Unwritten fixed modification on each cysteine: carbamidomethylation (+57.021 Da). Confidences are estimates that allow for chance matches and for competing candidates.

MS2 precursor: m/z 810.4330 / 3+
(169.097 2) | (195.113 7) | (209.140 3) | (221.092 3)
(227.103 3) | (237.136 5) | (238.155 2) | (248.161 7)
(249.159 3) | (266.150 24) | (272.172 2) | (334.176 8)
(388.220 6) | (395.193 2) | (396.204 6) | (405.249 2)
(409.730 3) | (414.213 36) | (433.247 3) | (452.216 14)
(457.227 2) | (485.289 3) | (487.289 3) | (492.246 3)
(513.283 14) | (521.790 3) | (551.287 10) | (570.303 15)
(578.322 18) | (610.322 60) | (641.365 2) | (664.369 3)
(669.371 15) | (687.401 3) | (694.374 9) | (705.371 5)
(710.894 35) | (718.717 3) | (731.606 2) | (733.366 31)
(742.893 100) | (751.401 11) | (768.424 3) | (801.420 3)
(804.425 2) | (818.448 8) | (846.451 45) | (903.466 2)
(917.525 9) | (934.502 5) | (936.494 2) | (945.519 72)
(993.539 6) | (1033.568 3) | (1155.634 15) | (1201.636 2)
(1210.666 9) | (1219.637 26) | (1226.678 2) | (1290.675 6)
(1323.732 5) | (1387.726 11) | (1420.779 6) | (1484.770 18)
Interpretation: YLHVGYIVPPAPEK(+114.04)SIVGM(+15.99)TK
Probability correct: 99%
Next best: none
Modified residues: a diglycine remnant of ubiquitin on K14 and oxidation on M19 | Molecular formula: C112H177N27O31S | Calculated monoisotopic mass: 2428.2825 Da | Cleavages seen: 16 of 20 | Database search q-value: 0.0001 | Species: Mus musculus | Neutral mass: 2428.277 Da | Stretches of unproven order: Y1-H3, P12-E13, T20-K21
Marked peaks:
(169.097 2) = internal PA | (195.113 7) = internal PP | (209.140 3) = internal HV-28 | (221.092 3) = internal GY
(227.103 3) = internal PE | (237.136 5) = internal HV | (238.155 2) = n/a | (248.161 7) = y2
(249.159 3) = a2 | (266.150 24) = internal PPA | (272.172 2) = n/a | (334.176 8) = internal GYI
(388.220 6) = y4-64 | (395.193 2) = y3 | (396.204 6) = b3-18 | (405.249 2) = n/a
(409.730 3) = n/a | (414.213 36) = b3 | (433.247 3) = internal VGYI | (452.216 14) = y4
(457.227 2) = n/a | (485.289 3) = a4 | (487.289 3) = y5-64 | (492.246 3) = internal PPAPE
(513.283 14) = b4 | (521.790 3) = b9^2+ | (551.287 10) = y5 | (570.303 15) = b5
(578.322 18) = y10-64^2+ | (610.322 60) = y10^2+ | (641.365 2) = n/a | (664.369 3) = y6
(669.371 15) = n/a | (687.401 3) = y7-64 | (694.374 9) = n/a | (705.371 5) = a6
(710.894 35) = y13-64^2+ | (718.717 3) = n/a | (731.606 2) = n/a | (733.366 31) = b6
(742.893 100) = y13^2+ | (751.401 11) = y7 | (768.424 3) = internal PEK(+114.04)SIV | (801.420 3) = n/a
(804.425 2) = p-18^3+ | (818.448 8) = n/a | (846.451 45) = b7 | (903.466 2) = n/a
(917.525 9) = a8 | (934.502 5) = n/a | (936.494 2) = n/a | (945.519 72) = b8
(993.539 6) = y8 | (1033.568 3) = n/a | (1155.634 15) = y10-64 | (1201.636 2) = n/a
(1210.666 9) = b11 | (1219.637 26) = y10 | (1226.678 2) = y11-64 | (1290.675 6) = y11
(1323.732 5) = y12-64 | (1387.726 11) = y12 | (1420.779 6) = y13-64 | (1484.770 18) = y13

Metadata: The origin of the sample is Mus musculus. Sample conditions: material: macrophages; treatment: interleukin-4; extract: K-ε-GG ubiquitin remnant peptide enrichment. The digestion used trypsin. Spectra were recorded on Q Exactive using HCD fragmentation.